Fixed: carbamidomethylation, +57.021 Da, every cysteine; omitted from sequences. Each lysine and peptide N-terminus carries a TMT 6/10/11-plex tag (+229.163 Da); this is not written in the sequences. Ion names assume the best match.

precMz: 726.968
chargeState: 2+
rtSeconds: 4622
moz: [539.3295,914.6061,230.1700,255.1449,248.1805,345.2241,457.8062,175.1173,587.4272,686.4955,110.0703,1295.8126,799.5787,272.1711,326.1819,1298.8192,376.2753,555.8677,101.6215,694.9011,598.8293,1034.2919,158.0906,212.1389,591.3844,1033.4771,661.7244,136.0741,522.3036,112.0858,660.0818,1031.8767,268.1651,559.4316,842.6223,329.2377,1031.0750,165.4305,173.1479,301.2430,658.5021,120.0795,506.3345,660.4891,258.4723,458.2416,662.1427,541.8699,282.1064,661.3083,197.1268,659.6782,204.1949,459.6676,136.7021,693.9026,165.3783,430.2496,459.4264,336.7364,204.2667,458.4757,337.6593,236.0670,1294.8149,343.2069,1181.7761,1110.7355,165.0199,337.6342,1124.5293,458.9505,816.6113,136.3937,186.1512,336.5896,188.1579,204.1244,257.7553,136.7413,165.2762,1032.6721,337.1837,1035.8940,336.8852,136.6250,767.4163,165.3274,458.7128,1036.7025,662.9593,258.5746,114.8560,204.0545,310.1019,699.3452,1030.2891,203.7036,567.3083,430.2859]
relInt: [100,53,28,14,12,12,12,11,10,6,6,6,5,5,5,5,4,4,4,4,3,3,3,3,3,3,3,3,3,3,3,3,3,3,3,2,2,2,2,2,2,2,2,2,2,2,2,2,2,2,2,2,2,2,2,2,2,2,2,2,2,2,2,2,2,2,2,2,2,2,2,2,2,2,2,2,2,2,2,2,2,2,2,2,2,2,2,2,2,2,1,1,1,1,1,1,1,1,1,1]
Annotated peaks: 175.1173 (y1 +R), 272.1711 (y2 +P), 343.2069 (y3 +A), 539.3295 (y5 +PV), 587.4272 (b1 +K), 686.4955 (b2 +V), 799.5787 (b3 +I), 914.6061 (b4 +D), 457.8062 (b4++), 506.3345 (b5++ +P), 1110.7355 (b6 +V), 555.8677 (b6++), 591.3844 (b7++ +A), 158.0906 (y1-NH3), 255.1449 (y2-NH3), 326.1819 (y3-NH3), 522.3036 (y5-NH3), 559.4316 (a1), 658.5021 (a2), 197.1268 (int. PV), 268.1651 (int. PVA), 112.0858 (Imm-R-NH3), 230.1700 (tag ion)
Candidate: KVIDPVAPR
Certainty: confident
Modifications: only the fixed ones | Elemental formula: C61[13C]8H119N15[15N]2O16 | From protein: Bifunctional glutamate/proline--tRNA ligase (Eprs1, Q8CGC7) | Position in protein: 498-506 | Measured neutral mass: 1451.921 Da

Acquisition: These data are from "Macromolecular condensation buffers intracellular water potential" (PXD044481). The sample originates from Mus musculus. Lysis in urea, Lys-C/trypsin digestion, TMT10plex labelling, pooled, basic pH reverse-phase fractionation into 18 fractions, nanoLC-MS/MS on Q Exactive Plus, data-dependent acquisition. Sample conditions: material: primary lung fibroblasts; tmt channels: control, hypoosmotic, hyperosmotic, low temperature, high temperature (duplicates) mixed in one run. The digest was prepared with trypsin. The fragmentation method was HCD.